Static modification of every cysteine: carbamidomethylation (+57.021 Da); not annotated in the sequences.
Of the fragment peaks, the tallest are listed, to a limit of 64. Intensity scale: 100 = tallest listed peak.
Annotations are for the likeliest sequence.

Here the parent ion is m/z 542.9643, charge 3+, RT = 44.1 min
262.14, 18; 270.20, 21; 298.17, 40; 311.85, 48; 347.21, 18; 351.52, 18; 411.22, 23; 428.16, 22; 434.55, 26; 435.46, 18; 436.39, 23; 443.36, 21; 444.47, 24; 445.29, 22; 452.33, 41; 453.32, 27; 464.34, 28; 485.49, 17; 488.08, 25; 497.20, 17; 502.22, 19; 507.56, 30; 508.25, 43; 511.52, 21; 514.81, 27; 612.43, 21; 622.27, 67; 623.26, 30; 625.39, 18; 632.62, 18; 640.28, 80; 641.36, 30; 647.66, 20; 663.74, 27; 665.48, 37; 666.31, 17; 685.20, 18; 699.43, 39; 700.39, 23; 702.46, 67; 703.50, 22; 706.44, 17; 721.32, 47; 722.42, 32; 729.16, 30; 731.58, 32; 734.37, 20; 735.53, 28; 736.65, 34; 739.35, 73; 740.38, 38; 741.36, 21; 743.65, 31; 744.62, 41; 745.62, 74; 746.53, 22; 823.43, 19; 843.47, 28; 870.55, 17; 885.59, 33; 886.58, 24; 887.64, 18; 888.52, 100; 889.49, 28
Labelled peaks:
* 452.33 = y4
* 702.46 = y6
* 888.52 = y7
* 665.48 = y11++
* 745.62 = y12++
* 298.17 = b2
* 411.22 = b3
* 640.28 = b5
* 739.35 = b6
* 622.27 = b5-H2O
* 270.20 = b4++ or a2
* 641.36 = b5 M+1
* 703.50 = y6 M+1
* 740.38 = b6 M+1
* 889.49 = y7 M+1
Candidate: HCLQTVWNK[Label:13C(6)15N(2)]PTVK[Label:13C(6)15N(2)] (confident)
Chemical formula: C60[13C]12H115N17[15N]4O19S
Matched intensity: 37%
Bonds covered: 7 of 12
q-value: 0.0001
Source protein: Prosaposin (PSAP, P07602)
Species: Homo sapiens
Order not shown by the fragments: Q4-T5, N8-K9, P10-K13

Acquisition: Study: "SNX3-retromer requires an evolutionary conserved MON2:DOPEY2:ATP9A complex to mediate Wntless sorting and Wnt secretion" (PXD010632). Organism: Homo sapiens. The digest was prepared with trypsin. Recorded with CID fragmentation (instrument: LTQ Orbitrap Velos). Fragment m/z values are accurate only to about 0.5.